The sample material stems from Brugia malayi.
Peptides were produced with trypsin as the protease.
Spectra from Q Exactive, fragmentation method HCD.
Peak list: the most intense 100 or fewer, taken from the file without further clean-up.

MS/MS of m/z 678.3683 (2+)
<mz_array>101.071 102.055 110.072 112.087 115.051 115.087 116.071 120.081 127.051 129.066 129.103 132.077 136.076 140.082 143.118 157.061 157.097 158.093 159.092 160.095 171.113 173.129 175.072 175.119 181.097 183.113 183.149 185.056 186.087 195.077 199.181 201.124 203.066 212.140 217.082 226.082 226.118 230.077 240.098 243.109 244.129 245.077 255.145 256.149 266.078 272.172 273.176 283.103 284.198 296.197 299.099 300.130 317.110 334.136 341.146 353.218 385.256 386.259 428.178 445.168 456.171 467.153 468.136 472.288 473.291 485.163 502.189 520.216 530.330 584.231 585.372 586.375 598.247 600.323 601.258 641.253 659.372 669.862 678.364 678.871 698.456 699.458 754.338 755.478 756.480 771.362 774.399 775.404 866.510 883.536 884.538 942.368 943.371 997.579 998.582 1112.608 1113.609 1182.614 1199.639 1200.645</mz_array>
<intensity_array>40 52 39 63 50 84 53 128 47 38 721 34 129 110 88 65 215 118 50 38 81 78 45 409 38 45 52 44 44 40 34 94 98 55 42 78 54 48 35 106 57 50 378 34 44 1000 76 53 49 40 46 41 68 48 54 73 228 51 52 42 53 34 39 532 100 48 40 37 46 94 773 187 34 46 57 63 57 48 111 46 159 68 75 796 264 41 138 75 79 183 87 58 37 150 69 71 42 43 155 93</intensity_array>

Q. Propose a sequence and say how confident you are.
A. GVSDNQGILSIPR
How sure: 0.99

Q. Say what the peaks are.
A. immonium Q 101.071, immonium R-NH3 112.087, a2+ 129.103, GI-CO internal 143.118, b2+ 157.097, y1-NH3+ 158.093, GI internal 171.113, LS-CO internal 173.129, SD-CO internal 175.072, y1+ 175.119, LS-H2O internal 183.113, SD-H2O internal 185.056, QG internal 186.087, LS internal 201.124, SD internal 203.066, b3-H2O+ 226.118, DN internal 230.077, NQ internal 243.109, b3+ 244.129, y2-NH3+ 255.145, y2-NH3+ isotope 256.149, y2+ 272.172, y2+ isotope 273.176, GIL internal 284.198, SDN-H2O internal 299.099, NQG internal 300.130, SDN internal 317.110, b4-H2O+ 341.146, y3+ 385.256, y3+ isotope 386.259, SDNQ internal 445.168, b5-NH3+ 456.171, y4+ 472.288, y4+ isotope 473.291, b6-NH3+ 584.231, y5+ 585.372, y5+ isotope 586.375, y11++ 600.323, b6+ 601.258, b7-NH3+ 641.253, parent++ 678.364, parent++ isotope 678.871, y6+ 698.456, y6+ isotope 699.458, b8-NH3+ 754.338, y7+ 755.478, y7+ isotope 756.480, b8+ 771.362, y8-NH3+ 866.510, y8+ 883.536, y8+ isotope 884.538, y9+ 997.579, y9+ isotope 998.582, y10+ 1112.608, y10+ isotope 1113.609, y11-NH3+ 1182.614, y11+ 1199.639, y11+ isotope 1200.645